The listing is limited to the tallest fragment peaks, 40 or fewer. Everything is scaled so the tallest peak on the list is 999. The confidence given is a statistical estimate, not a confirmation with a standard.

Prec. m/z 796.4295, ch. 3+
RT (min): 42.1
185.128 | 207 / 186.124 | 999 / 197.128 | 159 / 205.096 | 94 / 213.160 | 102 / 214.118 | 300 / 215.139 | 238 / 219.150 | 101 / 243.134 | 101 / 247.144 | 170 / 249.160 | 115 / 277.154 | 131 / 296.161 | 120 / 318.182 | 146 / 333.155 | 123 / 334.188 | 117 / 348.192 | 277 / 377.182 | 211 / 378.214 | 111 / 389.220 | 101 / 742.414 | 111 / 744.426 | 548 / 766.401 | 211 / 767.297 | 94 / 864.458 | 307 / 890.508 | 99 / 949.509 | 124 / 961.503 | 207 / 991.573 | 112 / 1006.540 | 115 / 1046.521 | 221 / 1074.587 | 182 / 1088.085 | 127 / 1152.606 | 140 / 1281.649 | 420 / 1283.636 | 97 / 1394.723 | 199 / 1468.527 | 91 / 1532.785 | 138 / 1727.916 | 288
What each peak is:
890.51  y7
1152.61  y9
1281.65  y10
1394.72  y11
766.40  y12 2+
1727.92  y14
864.46  y14 2+
949.51  y16 2+
214.12  b2
377.18  b3
186.12  a2
185.13  int LA
197.13  int VP
215.14  int LE-CO
243.13  int LE
249.16  int YL-CO
277.15  int YL
334.19  int PVH
348.19  int YLA
Suggested sequence: NVYLAVPVHLEFDFTRPIEK, probability 0.90
Chemical formula: C113H171N27O30
Monoisotopic mass: 2386.2685 Da
Precursor error: -0.8 ppm
Explained intensity: 60%
Bond coverage: 9 of 19
Species: Flavobacterium johnsoniae
Observed mass: 2386.267 Da
Residues whose order the peaks leave open: N1-V2, A5-V6, P7-V8, F12-D13, F14-K20

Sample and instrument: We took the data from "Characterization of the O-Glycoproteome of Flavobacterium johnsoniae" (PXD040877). The sample derives from Flavobacterium johnsoniae UW101. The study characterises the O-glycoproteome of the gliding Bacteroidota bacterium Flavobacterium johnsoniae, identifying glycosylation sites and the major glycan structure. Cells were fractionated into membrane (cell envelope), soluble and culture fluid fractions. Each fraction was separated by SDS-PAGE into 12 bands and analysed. Recorded for this sample: strain: UW101; extract: SDS-PAGE gel bands, trypsin digest. Proteolysis: trypsin. Tandem mass spectra were obtained on Orbitrap Fusion Lumos.